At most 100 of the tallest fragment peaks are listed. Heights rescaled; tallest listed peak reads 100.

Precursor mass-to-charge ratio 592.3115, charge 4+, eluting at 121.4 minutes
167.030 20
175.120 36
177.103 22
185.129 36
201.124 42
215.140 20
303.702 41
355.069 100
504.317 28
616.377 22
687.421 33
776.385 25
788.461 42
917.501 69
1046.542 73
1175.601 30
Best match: AILDLFAAGFATEEETAAEIKR
Confidence in the match: 90%
Alternatives: none close
Modified residues: none
Molecular formula: C106H168N26O35
Calculated mass: 2365.2165 Da
Matched intensity: 57%
Backbone bonds with an ion: 9 of 21
From protein: Threonine synthase (thrC, Q8DWH9)
Protein positions: 365-386
Taxon: Streptococcus mutans
Measured neutral mass: 2365.217 Da
Residues whose order the peaks leave open: A1-I2, L3-A8, G9-T12, A18-K21
Peak labels:
175.120 y1 +R
616.377 y5
687.421 y6 +A
788.461 y7 +T
917.501 y8 +E
1046.542 y9 +E
1175.601 y10 +E
776.385 y14^2
185.129 b2 +AI

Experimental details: The sample was prepared from Streptococcus mutans serotype C. Sample details: material: cytoplasmic membrane; medium: Terleckyj defined medium; genotype: srtA deletion. Digested with trypsin. Tandem mass spectra were obtained on Q Exactive HF.